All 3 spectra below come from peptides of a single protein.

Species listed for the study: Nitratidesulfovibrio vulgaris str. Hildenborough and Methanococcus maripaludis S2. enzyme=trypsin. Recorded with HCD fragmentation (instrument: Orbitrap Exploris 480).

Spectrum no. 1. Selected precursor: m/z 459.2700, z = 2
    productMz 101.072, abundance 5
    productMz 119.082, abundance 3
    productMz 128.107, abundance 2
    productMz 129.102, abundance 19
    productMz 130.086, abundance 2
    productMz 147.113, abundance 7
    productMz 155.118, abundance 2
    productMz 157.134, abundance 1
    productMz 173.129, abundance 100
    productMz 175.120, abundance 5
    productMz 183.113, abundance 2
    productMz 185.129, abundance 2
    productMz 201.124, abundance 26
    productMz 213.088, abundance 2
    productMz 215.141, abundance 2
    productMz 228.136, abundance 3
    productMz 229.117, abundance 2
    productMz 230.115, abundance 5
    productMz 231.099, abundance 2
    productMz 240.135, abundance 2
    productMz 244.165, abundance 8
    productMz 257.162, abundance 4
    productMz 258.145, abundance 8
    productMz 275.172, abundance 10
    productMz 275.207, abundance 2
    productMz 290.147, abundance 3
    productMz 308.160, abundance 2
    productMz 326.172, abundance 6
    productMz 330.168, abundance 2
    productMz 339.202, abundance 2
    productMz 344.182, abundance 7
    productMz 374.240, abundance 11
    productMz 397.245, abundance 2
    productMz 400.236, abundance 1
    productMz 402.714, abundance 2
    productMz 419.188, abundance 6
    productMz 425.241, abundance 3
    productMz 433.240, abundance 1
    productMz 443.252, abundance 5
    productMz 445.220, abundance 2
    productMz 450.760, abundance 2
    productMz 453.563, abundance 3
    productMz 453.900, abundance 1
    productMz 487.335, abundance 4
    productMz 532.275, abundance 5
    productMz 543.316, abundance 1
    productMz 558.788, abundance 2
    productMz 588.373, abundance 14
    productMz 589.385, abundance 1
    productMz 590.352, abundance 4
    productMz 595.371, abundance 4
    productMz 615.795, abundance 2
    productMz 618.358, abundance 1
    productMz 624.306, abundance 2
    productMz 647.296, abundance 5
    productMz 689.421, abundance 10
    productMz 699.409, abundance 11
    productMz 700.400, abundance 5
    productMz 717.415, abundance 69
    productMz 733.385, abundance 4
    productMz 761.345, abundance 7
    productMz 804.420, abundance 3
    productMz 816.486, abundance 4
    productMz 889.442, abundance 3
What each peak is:
101.07  immonium Q
129.10  y1-H2O+
130.09  y1-NH3+
147.11  y1+
173.13  a2+
183.11  b2-H2O+
201.12  b2+
213.09  int ET-H2O
215.14  int TI
228.14  int VQ
229.12  int VE
231.10  int ET
244.17  y4++
257.16  y2-H2O+
258.15  y2-NH3+
275.17  y2+
326.17  int ETI-H2O
330.17  b3+
344.18  int ETI
374.24  y3+
400.24  y7-NH3++
443.25  int VETI
450.76  parent-NH3++
588.37  y5+
699.41  y6-H2O+
717.42  y6+
816.49  y7+
Leading candidate: TVETIVQK (99%)

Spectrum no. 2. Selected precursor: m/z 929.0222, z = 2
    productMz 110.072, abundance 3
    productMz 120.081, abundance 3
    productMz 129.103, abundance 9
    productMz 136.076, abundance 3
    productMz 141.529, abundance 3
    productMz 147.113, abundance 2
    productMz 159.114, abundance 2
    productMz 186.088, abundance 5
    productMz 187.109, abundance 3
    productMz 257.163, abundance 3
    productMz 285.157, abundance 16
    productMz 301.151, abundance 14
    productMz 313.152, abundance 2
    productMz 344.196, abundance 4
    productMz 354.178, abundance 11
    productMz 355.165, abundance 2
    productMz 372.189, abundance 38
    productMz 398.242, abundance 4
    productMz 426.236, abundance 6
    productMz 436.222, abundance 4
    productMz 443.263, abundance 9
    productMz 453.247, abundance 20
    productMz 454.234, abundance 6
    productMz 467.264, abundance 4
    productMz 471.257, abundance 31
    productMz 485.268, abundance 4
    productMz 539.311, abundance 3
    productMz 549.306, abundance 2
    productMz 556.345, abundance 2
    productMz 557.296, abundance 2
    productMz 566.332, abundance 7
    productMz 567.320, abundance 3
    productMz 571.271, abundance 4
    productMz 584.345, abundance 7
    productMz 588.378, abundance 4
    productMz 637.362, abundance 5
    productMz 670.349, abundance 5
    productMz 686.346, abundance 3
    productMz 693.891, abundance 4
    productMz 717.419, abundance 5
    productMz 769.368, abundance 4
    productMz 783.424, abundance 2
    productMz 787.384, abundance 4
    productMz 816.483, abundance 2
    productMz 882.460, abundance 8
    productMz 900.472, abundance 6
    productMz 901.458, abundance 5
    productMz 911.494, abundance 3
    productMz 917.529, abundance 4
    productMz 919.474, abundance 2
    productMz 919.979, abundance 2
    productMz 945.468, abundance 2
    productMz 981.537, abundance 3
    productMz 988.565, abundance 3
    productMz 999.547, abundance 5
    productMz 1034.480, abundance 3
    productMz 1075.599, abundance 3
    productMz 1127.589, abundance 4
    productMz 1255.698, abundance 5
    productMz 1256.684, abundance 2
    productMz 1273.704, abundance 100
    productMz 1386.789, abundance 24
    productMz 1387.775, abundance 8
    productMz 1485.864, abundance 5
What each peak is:
129.10  y1-H2O+
147.11  y1+
159.11  a2+
186.09  int NA
187.11  b2+
257.16  y2-H2O+
285.16  int VNA
301.15  b3+
344.20  a4+
354.18  b4-H2O+
355.17  b4-NH3+
372.19  b4+
398.24  int NAVI
443.26  a5+
453.25  b5-H2O+
454.23  b5-NH3+
471.26  b5+
556.35  a6+
557.30  int PTSATV
566.33  b6-H2O+
567.32  b6-NH3+
584.35  b6+
588.38  y5+
637.36  y12++
693.89  y13++
717.42  y6+
816.48  y7+
917.53  y8+
988.57  y9+
1075.60  y10+
1255.70  y12-H2O+
1256.68  y12-NH3+
1273.70  y12+
1386.79  y13+
1485.86  y14+
Leading candidate: SVNAVIPTSATVETIVQK (99%)

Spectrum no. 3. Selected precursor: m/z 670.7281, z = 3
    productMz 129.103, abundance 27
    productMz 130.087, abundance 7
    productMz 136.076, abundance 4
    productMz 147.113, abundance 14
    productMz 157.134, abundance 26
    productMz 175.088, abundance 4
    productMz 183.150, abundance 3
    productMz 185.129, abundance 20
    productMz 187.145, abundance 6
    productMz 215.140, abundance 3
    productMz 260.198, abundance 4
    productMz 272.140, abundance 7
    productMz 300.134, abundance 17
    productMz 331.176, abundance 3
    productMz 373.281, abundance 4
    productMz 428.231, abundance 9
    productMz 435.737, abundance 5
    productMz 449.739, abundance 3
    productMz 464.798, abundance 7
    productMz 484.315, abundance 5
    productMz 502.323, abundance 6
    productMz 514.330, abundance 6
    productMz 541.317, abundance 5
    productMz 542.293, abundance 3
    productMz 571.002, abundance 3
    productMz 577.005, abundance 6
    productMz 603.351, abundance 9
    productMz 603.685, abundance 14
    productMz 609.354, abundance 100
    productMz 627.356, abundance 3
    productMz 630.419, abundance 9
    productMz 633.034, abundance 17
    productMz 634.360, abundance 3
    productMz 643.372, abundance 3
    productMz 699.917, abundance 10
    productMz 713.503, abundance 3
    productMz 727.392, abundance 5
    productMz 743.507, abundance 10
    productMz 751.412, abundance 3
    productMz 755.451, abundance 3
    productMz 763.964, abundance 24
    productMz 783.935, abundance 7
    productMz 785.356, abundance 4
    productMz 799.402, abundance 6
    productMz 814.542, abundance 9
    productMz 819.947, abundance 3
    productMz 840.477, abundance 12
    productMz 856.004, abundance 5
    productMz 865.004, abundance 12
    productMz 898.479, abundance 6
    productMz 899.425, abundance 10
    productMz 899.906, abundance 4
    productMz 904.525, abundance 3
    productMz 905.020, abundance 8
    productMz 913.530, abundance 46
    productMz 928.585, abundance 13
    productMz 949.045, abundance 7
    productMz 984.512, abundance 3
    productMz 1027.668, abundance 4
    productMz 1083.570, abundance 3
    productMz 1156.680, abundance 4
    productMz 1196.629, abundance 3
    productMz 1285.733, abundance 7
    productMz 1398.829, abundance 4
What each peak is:
129.10  y1-H2O+
130.09  y1-NH3+
147.11  y1+
157.13  a2+
185.13  b2+
187.15  y3++
260.20  y2+
272.14  int PW[+15.9949]-CO
300.13  int PW[+15.9949]
331.18  int W[+15.9949]K
373.28  y3+
428.23  int PW[+15.9949]K
464.80  y8++
484.32  y4-H2O+
502.32  y4+
514.33  y9++
541.32  int PW[+15.9949]KI
577.01  y14+++
609.35  y15+++
630.42  y5+
633.03  y16+++
634.36  y11-H2O++
643.37  y11++
699.92  y12++
743.51  y6+
755.45  y13-NH3++
763.96  y13++
799.40  int PW[+15.9949]KIEE
814.54  y7+
856.00  y14-H2O++
865.00  y14++
904.53  y15-H2O++
905.02  y15-NH3++
913.53  y15++
928.59  y8+
949.05  y16++
1027.67  y9+
1156.68  y10+
1196.63  b10+
1285.73  y11+
1398.83  y12+
Leading candidate: IAPW[+15.9949]KIEEVNALKELLK (85%)

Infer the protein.
Large ribosomal subunit protein uL10 (rpl10, Q6M0L1, Methanococcus maripaludis).

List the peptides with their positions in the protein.
IAPWKIEEVNALKELLK (10-26), SVNAVIPTSATVETIVQK (233-250), TVETIVQK (243-250).

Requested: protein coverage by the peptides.
In residues: 35 of 335, or 10%.